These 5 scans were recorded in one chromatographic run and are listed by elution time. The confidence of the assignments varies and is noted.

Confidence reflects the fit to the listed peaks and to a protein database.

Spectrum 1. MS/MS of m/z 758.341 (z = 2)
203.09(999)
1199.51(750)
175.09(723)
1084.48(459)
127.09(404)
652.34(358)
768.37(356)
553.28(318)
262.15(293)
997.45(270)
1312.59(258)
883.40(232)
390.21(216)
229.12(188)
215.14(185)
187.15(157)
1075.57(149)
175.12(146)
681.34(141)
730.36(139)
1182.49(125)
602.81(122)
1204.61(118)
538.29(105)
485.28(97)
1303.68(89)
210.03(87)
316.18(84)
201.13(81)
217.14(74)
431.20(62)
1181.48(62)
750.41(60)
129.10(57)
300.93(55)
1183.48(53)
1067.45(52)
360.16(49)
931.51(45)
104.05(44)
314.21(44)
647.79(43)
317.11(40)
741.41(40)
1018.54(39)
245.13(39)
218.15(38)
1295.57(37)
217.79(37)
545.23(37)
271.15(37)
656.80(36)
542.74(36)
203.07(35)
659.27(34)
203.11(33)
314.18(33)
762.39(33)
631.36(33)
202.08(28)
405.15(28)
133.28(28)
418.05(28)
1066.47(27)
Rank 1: AMIDSNDSQYQSR selected as M+1
How sure: confident
Elemental formula: C60H95N19O25S
Explained intensity: 66%
Observed mass: 1514.667 Da (M+1 peak)
Fragment ions:
203.09(999) [b2]
1199.51(750) [y10]
175.09(723) [a2]
1084.48(459) [y9]
127.09(404) [n/a]
652.34(358) [n/a]
768.37(356) [y6]
553.28(318) [y4]
262.15(293) [y2]
997.45(270) [y8]
1312.59(258) [y11]
883.40(232) [y7]
390.21(216) [y3]
229.12(188) [int(ID)]
215.14(185) [n/a]
187.15(157) [n/a]
1075.57(149) [n/a]
175.12(146) [y1]
681.34(141) [y5]
730.36(139) [n/a]
1182.49(125) [n/a]
602.81(122) [n/a]
1204.61(118) [n/a]
538.29(105) [n/a]
485.28(97) [n/a]
1303.68(89) [n/a]
210.03(87) [n/a]
316.18(84) [n/a]
201.13(81) [int(ID-CO)]
217.14(74) [int(MI-CO)]
431.20(62) [b4]
1181.48(62) [n/a]
750.41(60) [n/a]
129.10(57) [n/a]
300.93(55) [n/a]
1183.48(53) [n/a]
1067.45(52) [y9-NH3]
360.16(49) [int(MID)]
931.51(45) [n/a]
104.05(44) [imm. M]
314.21(44) [n/a]
647.79(43) [y11-H2O²⁺]
317.11(40) [int(DSN)]
741.41(40) [n/a]
1018.54(39) [n/a]
245.13(39) [int(MI)]
218.15(38) [n/a]
1295.57(37) [y11-NH3]
217.79(37) [n/a]
545.23(37) [n/a]
271.15(37) [n/a]
656.80(36) [y11²⁺]
542.74(36) [y9²⁺]
203.07(35) [int(DS)]
659.27(34) [n/a]
203.11(33) [n/a]
314.18(33) [n/a]
762.39(33) [n/a]
631.36(33) [n/a]
202.08(28) [int(SN)]
405.15(28) [n/a]
133.28(28) [n/a]
418.05(28) [n/a]
1066.47(27) [y9-H2O]

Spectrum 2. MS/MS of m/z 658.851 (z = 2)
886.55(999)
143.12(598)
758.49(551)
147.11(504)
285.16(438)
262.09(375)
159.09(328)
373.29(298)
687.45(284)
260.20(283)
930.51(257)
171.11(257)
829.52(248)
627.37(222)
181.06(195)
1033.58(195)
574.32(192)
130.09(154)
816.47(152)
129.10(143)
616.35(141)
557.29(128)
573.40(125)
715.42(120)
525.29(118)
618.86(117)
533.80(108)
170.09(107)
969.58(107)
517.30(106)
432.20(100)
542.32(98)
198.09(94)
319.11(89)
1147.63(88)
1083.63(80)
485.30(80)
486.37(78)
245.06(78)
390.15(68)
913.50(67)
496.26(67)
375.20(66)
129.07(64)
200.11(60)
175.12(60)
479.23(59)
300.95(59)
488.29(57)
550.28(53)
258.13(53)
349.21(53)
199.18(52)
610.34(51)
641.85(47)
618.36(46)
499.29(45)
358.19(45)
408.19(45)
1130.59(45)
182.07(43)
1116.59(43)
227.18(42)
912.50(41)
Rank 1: GAAWNTVQIAER selected as M+1
How sure: fairly confident
Elemental formula: C57H90N18O18
Explained intensity: 15%
Observed mass: 1315.687 Da (M+1 peak)
Fragment ions:
886.55(999) [n/a]
143.12(598) [n/a]
758.49(551) [n/a]
147.11(504) [n/a]
285.16(438) [n/a]
262.09(375) [n/a]
159.09(328) [imm. W]
373.29(298) [n/a]
687.45(284) [n/a]
260.20(283) [n/a]
930.51(257) [y8]
171.11(257) [n/a]
829.52(248) [n/a]
627.37(222) [n/a]
181.06(195) [n/a]
1033.58(195) [n/a]
574.32(192) [n/a]
130.09(154) [n/a]
816.47(152) [y7]
129.10(143) [n/a]
616.35(141) [y5]
557.29(128) [n/a]
573.40(125) [n/a]
715.42(120) [y6]
525.29(118) [n/a]
618.86(117) [n/a]
533.80(108) [n/a]
170.09(107) [n/a]
969.58(107) [n/a]
517.30(106) [n/a]
432.20(100) [n/a]
542.32(98) [n/a]
198.09(94) [n/a]
319.11(89) [n/a]
1147.63(88) [n/a]
1083.63(80) [n/a]
485.30(80) [n/a]
486.37(78) [n/a]
245.06(78) [n/a]
390.15(68) [n/a]
913.50(67) [y8-H2O 13C]
496.26(67) [n/a]
375.20(66) [y3]
129.07(64) [b2]
200.11(60) [b3]
175.12(60) [y1]
479.23(59) [n/a]
300.95(59) [n/a]
488.29(57) [y4]
550.28(53) [n/a]
258.13(53) [n/a]
349.21(53) [n/a]
199.18(52) [n/a]
610.34(51) [n/a]
641.85(47) [n/a]
618.36(46) [n/a]
499.29(45) [n/a]
358.19(45) [n/a]
408.19(45) [n/a]
1130.59(45) [n/a]
182.07(43) [n/a]
1116.59(43) [y9]
227.18(42) [n/a]
912.50(41) [y8-H2O]

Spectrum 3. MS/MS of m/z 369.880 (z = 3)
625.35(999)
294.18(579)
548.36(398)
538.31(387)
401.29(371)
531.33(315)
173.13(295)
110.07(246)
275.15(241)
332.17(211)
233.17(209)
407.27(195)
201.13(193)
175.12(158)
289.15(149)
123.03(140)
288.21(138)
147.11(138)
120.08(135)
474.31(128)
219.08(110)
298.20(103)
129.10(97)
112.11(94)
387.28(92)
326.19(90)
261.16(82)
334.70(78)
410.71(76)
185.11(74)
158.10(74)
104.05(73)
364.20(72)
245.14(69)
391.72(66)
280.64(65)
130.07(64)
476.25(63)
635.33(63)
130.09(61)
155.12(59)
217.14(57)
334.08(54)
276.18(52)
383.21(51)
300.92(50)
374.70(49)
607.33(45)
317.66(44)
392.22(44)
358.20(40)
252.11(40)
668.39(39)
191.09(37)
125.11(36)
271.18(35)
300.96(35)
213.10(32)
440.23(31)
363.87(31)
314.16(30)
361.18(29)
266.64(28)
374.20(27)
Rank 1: (+26.02)-LWNHGSVIR
How sure: leaning
Observed mass: 1106.618 Da
Fragment ions:
625.35(999) [n/a]
294.18(579) [n/a]
548.36(398) [n/a]
538.31(387) [n/a]
401.29(371) [n/a]
531.33(315) [y5]
173.13(295) [n/a]
110.07(246) [imm. H]
275.15(241) [n/a]
332.17(211) [n/a]
233.17(209) [n/a]
407.27(195) [n/a]
201.13(193) [n/a]
175.12(158) [y1]
289.15(149) [b4²⁺]
123.03(140) [n/a]
288.21(138) [y2]
147.11(138) [n/a]
120.08(135) [n/a]
474.31(128) [y4]
219.08(110) [n/a]
298.20(103) [a2]
129.10(97) [n/a]
112.11(94) [a1]
387.28(92) [y3]
326.19(90) [b2]
261.16(82) [n/a]
334.70(78) [y6²⁺]
410.71(76) [b7²⁺]
185.11(74) [n/a]
158.10(74) [n/a]
104.05(73) [n/a]
364.20(72) [precursor-NH3³⁺]
245.14(69) [n/a]
391.72(66) [y7²⁺]
280.64(65) [b4-NH3²⁺]
130.07(64) [n/a]
476.25(63) [y8-NH3²⁺]
635.33(63) [n/a]
130.09(61) [n/a]
155.12(59) [n/a]
217.14(57) [n/a]
334.08(54) [n/a]
276.18(52) [n/a]
383.21(51) [y7-NH3²⁺]
300.92(50) [n/a]
374.70(49) [n/a]
607.33(45) [n/a]
317.66(44) [b5²⁺]
392.22(44) [n/a]
358.20(40) [n/a]
252.11(40) [n/a]
668.39(39) [y6]
191.09(37) [n/a]
125.11(36) [n/a]
271.18(35) [y2-NH3]
300.96(35) [n/a]
213.10(32) [n/a]
440.23(31) [b3]
363.87(31) [precursor-H2O³⁺]
314.16(30) [n/a]
361.18(29) [b6²⁺]
266.64(28) [n/a]
374.20(27) [n/a]

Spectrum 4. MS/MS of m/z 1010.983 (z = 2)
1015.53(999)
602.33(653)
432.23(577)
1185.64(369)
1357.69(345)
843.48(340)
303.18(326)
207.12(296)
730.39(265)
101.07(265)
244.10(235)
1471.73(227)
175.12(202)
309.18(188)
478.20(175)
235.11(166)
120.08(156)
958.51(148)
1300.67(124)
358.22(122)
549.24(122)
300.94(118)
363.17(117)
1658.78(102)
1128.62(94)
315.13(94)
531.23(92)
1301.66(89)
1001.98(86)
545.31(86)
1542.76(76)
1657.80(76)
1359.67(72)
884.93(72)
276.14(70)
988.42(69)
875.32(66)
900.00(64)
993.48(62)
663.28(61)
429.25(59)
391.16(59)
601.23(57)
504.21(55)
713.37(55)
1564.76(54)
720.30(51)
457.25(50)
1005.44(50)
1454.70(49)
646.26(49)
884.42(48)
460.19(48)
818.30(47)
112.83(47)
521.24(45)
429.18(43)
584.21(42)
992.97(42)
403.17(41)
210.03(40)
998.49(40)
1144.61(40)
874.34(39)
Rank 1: SFQDANGDGIGDLQGIEQR selected as M+1
How sure: confident
Elemental formula: C83H130N26O33
Explained intensity: 84%
Observed mass: 2019.951 Da (M+1 peak)
Fragment ions:
1015.53(999) [y9]
602.33(653) [y5]
432.23(577) [y3]
1185.64(369) [y11]
1357.69(345) [y13]
843.48(340) [y7]
303.18(326) [y2]
207.12(296) [a2]
730.39(265) [y6]
101.07(265) [imm. Q]
244.10(235) [int(QD)]
1471.73(227) [y14]
175.12(202) [y1]
309.18(188) [n/a]
478.20(175) [b4]
235.11(166) [b2]
120.08(156) [imm. F]
958.51(148) [y8]
1300.67(124) [y12]
358.22(122) [n/a]
549.24(122) [b5]
300.94(118) [n/a]
363.17(117) [b3]
1658.78(102) [n/a]
1128.62(94) [y10]
315.13(94) [int(QDA)]
531.23(92) [b5-H2O]
1301.66(89) [n/a]
1001.98(86) [precursor-NH3²⁺]
545.31(86) [y4]
1542.76(76) [y15]
1657.80(76) [y16]
1359.67(72) [n/a]
884.93(72) [y17-NH3²⁺]
276.14(70) [int(FQ)]
988.42(69) [b10-NH3]
875.32(66) [b9-NH3]
900.00(64) [n/a]
993.48(62) [n/a]
663.28(61) [b6]
429.25(59) [n/a]
391.16(59) [n/a]
601.23(57) [n/a]
504.21(55) [n/a]
713.37(55) [y6-NH3]
1564.76(54) [n/a]
720.30(51) [b7]
457.25(50) [n/a]
1005.44(50) [b10]
1454.70(49) [y14-NH3]
646.26(49) [b6-NH3]
884.42(48) [y17-H2O²⁺]
460.19(48) [b4-H2O]
818.30(47) [b8-NH3]
112.83(47) [n/a]
521.24(45) [a5]
429.18(43) [int(QDAN)]
584.21(42) [n/a]
992.97(42) [n/a]
403.17(41) [n/a]
210.03(40) [n/a]
998.49(40) [y9-NH3]
1144.61(40) [n/a]
874.34(39) [b9-H2O]

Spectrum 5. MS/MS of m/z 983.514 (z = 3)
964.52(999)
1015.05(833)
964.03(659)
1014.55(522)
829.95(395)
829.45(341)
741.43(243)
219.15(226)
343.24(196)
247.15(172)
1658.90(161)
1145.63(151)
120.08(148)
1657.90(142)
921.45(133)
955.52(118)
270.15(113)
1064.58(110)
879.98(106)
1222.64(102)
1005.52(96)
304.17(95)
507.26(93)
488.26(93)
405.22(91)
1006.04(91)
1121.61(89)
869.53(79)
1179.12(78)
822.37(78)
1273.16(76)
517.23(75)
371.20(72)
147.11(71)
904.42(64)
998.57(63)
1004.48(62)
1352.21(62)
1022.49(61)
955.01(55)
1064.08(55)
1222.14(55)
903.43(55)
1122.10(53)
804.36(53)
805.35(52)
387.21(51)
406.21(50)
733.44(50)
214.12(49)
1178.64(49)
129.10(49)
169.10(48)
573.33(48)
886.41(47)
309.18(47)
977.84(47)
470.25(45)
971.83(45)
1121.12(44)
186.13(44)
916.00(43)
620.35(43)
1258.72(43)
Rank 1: VFGTTSNN(+0.98)VTPATPNTSIFEKPATEPVK
How sure: tentative
Other possibilities: VFGTTSN(+0.98)NVTPATPNTSIFEKPATEPVK (tentative)
Too few site-determining ions to place the modification firmly.
Observed mass: 2947.520 Da
Fragment ions (top candidate):
964.52(999) [y18²⁺ 13C]
1015.05(833) [y19²⁺ 13C]
964.03(659) [y18²⁺]
1014.55(522) [y19²⁺]
829.95(395) [y15²⁺ 13C]
829.45(341) [y15²⁺]
741.43(243) [y7]
219.15(226) [a2]
343.24(196) [y3]
247.15(172) [b2]
1658.90(161) [y15 13C]
1145.63(151) [y10]
120.08(148) [imm. F]
1657.90(142) [y15]
921.45(133) [b9]
955.52(118) [y18-NH3²⁺]
270.15(113) [int(TPA)]
1064.58(110) [y20²⁺ 13C]
879.98(106) [y16²⁺]
1222.64(102) [y23²⁺ 13C]
1005.52(96) [n/a]
304.17(95) [b3]
507.26(93) [n/a]
488.26(93) [b5-H2O]
405.22(91) [b4]
1006.04(91) [y19-NH3²⁺]
1121.61(89) [n/a]
869.53(79) [n/a]
1179.12(78) [n/a]
822.37(78) [b8]
1273.16(76) [n/a]
517.23(75) [n/a]
371.20(72) [int(TPAT)]
147.11(71) [y1]
904.42(64) [b9-NH3]
998.57(63) [y9]
1004.48(62) [b10-H2O]
1352.21(62) [n/a]
1022.49(61) [b10]
955.01(55) [y18-H2O²⁺]
1064.08(55) [y20²⁺]
1222.14(55) [y23²⁺]
903.43(55) [b9-H2O]
1122.10(53) [n/a]
804.36(53) [b8-H2O]
805.35(52) [b8-NH3]
387.21(51) [b4-H2O]
406.21(50) [n/a]
733.44(50) [n/a]
214.12(49) [n/a]
1178.64(49) [n/a]
129.10(49) [y1-H2O]
169.10(48) [int(PA)]
573.33(48) [y5]
886.41(47) [n/a]
309.18(47) [n/a]
977.84(47) [precursor-NH3³⁺]
470.25(45) [n/a]
971.83(45) [n/a]
1121.12(44) [n/a]
186.13(44) [n/a]
916.00(43) [n/a]
620.35(43) [n/a]
1258.72(43) [y11]

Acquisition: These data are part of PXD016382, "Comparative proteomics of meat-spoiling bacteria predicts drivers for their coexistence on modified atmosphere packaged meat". Recorded for this sample: material: bacterial cells; medium: meat simulation medium; time: exponential growth phase. enzyme=trypsin. Acquired on Q Exactive HF-X with HCD.